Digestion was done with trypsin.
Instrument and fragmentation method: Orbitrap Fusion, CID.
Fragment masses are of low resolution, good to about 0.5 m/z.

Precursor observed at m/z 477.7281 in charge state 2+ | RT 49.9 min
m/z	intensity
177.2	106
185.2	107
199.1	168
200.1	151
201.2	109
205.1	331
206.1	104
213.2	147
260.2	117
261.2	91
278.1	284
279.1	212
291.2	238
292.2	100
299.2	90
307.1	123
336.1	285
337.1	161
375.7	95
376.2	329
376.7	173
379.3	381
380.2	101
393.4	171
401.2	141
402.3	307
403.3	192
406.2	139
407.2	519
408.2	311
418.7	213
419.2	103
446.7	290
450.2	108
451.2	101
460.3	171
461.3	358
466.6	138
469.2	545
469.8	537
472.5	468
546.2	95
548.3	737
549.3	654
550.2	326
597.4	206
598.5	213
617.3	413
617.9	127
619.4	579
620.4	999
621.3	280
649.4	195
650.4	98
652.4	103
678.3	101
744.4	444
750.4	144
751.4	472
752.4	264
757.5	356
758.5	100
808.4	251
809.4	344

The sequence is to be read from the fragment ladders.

The precursor sits at m/z 477.7281 with charge 2+, so the neutral mass is 953.442 Da.

For the y series, read from the C-terminus and start from water plus a proton (19.018):
y2 278.1: +259.1 = a gap that could be C(+57.02) + V, or K/Q + M
y3 406.2: +128.1 = K/Q
y5 548.3: +142.1 = a gap consistent with A + A
y6 619.4: +71.1 = A
y7 750.4: +131.0 = M
Step from the last y ion to MH+: 204.0 = a gap that could be F + G, or G + M(+15.99)

b series | from N-terminus | start H+ (1.007):
b2 205.1: +204.1 = a gap that could be F + G, or G + M(+15.99)
b3 336.1: +131.0 = M
b4 407.2: +71.1 = A
b ion 808.4: +401.2 = unidentified residues
MH+ minus water minus the last b ion: 128.0 = K/Q

Joining the ladders at b 808.4 and y 278.1: 131.0 = M

What the steps support is <204.1>MA<142.1>(K/Q)M(K/Q); they leave the rest open.

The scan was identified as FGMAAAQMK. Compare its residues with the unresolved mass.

FG accounts for the 204.1 gap (calc. 204.090).
AA accounts for the 142.1 gap (calc. 142.074).
Whole peptide: calculated 953.446 Da, measured 953.442.

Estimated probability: 99%
Explained peaks: 177.2 = a2; 205.1 = b2; 260.2 = y2-H2O; 278.1 = y2; 336.1 = b3; 376.2 = y7²⁺; 406.2 = y3; 407.2 = b4; 460.3 = b5-H2O or y4-NH3; 548.3 = y5; 619.4 = y6; 750.4 = y7; 808.4 = b8